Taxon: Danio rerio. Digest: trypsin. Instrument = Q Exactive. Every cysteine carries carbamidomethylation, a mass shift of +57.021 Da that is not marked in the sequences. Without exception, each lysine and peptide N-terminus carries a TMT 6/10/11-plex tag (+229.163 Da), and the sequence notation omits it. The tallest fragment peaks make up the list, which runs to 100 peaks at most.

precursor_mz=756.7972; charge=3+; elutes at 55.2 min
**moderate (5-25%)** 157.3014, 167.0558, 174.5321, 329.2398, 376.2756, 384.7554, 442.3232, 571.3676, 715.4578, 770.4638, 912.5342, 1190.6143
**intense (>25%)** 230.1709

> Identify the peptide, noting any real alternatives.
VIEQAAANLGKPELK
Certainty: secure, 99%
Could also be: none

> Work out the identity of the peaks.
230.1709  cleaved tag
329.2398  b1+
376.2756  y1+
442.3232  b2+
571.3676  b3+
715.4578  y4+
770.4638  b5+
912.5342  b7+

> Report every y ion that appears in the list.
y1 and y4.

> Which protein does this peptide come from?
Saccharopine dehydrogenase-like oxidoreductase (sccpdha.1, Q6DHB9), residues 58 to 72.

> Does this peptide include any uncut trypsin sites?
None present.

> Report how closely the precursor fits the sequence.
Error in ppm: -5.5 (calculated m/z 756.8013).